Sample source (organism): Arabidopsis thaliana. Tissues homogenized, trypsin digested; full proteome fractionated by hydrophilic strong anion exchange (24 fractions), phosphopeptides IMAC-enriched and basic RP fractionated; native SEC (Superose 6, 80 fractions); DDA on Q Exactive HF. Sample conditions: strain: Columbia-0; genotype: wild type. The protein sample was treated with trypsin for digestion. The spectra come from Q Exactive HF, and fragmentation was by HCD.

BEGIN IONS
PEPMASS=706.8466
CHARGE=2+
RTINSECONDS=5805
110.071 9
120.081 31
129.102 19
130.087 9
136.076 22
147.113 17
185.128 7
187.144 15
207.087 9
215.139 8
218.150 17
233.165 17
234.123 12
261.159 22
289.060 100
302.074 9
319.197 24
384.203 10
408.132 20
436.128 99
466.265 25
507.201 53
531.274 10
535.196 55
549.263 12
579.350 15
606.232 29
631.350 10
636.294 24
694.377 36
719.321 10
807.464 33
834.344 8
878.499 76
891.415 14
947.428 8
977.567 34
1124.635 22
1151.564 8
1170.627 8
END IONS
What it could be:
1) C(triox)HFVAIDIFTAK, good
Mods: trioxidation on C1 | Elemental formula: C64H97N15O19S | Calculated mass: 1411.6806 Da | Precursor mass error: -1.4 ppm | Explained intensity: 84% | Residues whose order the peaks leave open: none
Fragment assignments: 289.060 [b2], 436.128 [b3], 878.499 [y8], 535.196 [b4], 507.201 [a4], 694.377 [y6], 977.567 [y9], 807.464 [y7], 120.081 [imm. F], 606.232 [b5], 466.265 [y4], 319.197 [y3], 1124.635 [y10], 261.159 [int IF], 408.132 [a3], 129.102 [y1-H2O], 233.165 [int IF-CO], 147.113 [y1], 218.150 [y2], 579.350 [y5], 719.321 [b6], 631.350 [y11^2], 384.203 [int HFV], 110.071 [imm. H], 130.087 [y1-NH3], 834.344 [b7], 947.428 [b8], 185.128 [int AI]